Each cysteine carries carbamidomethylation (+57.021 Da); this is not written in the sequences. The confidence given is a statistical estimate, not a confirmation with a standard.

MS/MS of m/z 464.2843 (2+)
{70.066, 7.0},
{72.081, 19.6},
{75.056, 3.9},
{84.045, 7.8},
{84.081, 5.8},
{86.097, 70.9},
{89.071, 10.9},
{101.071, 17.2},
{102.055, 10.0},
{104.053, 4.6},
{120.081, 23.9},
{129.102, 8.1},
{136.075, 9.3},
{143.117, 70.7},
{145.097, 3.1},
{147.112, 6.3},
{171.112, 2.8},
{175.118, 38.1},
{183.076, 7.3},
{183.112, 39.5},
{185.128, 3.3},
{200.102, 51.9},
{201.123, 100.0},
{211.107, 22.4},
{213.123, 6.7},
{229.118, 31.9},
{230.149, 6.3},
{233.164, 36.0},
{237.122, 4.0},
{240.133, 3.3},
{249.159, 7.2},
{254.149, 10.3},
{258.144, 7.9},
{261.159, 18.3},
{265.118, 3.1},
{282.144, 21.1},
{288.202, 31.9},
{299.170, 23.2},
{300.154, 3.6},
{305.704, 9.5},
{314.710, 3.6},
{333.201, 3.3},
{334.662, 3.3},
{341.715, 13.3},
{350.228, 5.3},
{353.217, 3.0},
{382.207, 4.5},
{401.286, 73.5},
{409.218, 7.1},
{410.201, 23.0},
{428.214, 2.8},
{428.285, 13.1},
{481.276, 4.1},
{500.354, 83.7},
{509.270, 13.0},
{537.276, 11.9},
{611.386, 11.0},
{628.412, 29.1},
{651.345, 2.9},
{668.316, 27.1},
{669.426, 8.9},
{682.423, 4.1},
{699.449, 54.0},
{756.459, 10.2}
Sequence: EVAQVLLR [firm]
Modified residues: none
Formula: C41H74N12O12
Theoretical neutral mass: 926.5549 Da
Share of listed intensity explained: 71%
Bond coverage: 6 of 7
Protein's organism: Cryptococcus neoformans
Order not fixed by the main ion series: E1-V2
Fragment ions: imm. V 72.081 | imm. E-H2O 84.045 | imm. L/I 86.097 | imm. Q 101.071 | a1 102.055 | internal-VA-CO 143.117 | internal-VA 171.112 | y1 175.118 | internal-AQ 200.102 | a2 201.123 | b2-H2O 211.107 | b2 229.118 | b3-H2O 282.144 | y2 288.202 | internal-VAQ 299.170 | b3 300.154 | y5++ 314.710 | y6-NH3++ 341.715 | y6++ 350.228 | y3 401.286 | b4-H2O 410.201 | b4 428.214 | y4 500.354 | b5-H2O 509.270 | y5-NH3 611.386 | y5 628.412 | y6-NH3 682.423 | y6 699.449

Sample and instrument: The sample is from Cryptococcus neoformans VNI. Conditions of this sample: strain: clinical isolate 2807 (VNI); material: cytoplasmic protein extract of yeast cells; medium: minimal medium. Cleavage enzyme: trypsin. Mass spectrometer used: Q Exactive HF.